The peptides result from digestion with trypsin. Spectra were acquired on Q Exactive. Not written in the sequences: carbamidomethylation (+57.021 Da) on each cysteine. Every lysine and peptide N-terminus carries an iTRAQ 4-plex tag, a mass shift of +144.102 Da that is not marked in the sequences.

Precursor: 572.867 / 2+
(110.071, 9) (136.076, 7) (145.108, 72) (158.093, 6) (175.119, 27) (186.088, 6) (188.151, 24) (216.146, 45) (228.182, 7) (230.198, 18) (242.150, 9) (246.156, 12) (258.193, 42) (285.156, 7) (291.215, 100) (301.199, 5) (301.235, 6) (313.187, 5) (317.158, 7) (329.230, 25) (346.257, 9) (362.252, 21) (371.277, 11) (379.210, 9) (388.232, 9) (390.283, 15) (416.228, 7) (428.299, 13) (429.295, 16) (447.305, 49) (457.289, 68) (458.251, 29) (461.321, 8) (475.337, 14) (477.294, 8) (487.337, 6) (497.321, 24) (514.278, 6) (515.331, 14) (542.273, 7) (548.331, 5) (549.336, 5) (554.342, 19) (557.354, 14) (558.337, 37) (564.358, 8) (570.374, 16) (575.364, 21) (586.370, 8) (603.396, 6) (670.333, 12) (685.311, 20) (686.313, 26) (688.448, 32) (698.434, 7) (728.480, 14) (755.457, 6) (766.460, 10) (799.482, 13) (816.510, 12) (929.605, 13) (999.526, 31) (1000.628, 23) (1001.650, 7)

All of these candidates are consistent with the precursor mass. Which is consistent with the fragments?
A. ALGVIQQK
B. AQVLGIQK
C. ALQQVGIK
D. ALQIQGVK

Pick D, ALQIQGVK. Count of matched b and y ions: 5 for A, 3 for B, 8 for C and 12 for D.

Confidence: high
Fragment assignments: 291.215 is y1 | 145.108 is cleaved tag | 457.289 is b3 | 447.305 is y3 | 216.146 is b1 | 558.337 is y4-NH3 | 688.448 is y5 | 329.230 is b2 | 188.151 is a1 | 575.364 is y4 | 429.295 is a3 | 570.374 is b4 | 390.283 is y2 | 557.354 is y4-H2O | 799.482 is y6-NH3 | 816.510 is y6 | 242.150 is internal LQ | 564.358 is precursor-NH3^2 | 698.434 is b5 | 285.156 is internal QGV | 301.235 is a2 | 755.457 is b6 | 186.088 is internal QG | 158.093 is internal QG-CO